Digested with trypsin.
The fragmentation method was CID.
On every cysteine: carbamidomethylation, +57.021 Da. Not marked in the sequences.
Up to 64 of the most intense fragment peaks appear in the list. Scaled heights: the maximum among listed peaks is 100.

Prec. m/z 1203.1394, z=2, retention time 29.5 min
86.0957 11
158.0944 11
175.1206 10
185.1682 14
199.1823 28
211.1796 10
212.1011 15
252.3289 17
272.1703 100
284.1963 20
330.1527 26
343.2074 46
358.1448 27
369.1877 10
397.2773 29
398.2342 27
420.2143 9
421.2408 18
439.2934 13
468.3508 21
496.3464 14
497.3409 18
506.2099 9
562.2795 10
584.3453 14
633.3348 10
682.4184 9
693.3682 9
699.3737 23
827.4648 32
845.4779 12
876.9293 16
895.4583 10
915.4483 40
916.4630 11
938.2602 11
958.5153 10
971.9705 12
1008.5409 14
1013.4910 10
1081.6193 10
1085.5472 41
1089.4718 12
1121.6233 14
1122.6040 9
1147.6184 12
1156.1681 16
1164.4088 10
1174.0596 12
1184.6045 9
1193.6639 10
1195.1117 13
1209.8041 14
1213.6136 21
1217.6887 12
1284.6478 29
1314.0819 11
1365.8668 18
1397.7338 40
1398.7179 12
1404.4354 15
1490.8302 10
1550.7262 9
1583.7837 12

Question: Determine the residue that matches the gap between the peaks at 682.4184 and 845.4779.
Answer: The residue matching the gap of 163.0595 is tyrosine (Y), residue mass 163.0633.

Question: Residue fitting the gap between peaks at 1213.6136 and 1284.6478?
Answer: Measured gap 71.0342 versus residue mass 71.0371: a match to alanine (A).

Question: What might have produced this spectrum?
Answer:
1. ILGLVADYYIAQGLSEDQLAPR [99%]

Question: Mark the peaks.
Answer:
y(2) 272.1703
y(3) 343.2074
y(10) 1085.5472
y(8) 915.4483
y(13) 1397.7338
b(8)-H2O 827.4648
b(4) 397.2773
y(12) 1284.6478
a(2) 199.1823
y(6) 699.3737
a(5) 468.3508
y(11) 1213.6136
b(3) 284.1963
b(9) 1008.5409
y(5) 584.3453
b(5) 496.3464
b(10) 1121.6233
b(8) 845.4779
y(1)-NH3 158.0944
imm L/I 86.0957
b(14) 1490.8302
y(1) 175.1206
b(7) 682.4184

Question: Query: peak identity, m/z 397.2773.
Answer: The signal at m/z 397.2773 is annotated b(4): the first 4 residues (ILGL), charge 1+.

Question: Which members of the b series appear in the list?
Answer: b3, b4, b5, b7, b8, b9, b10 and b14.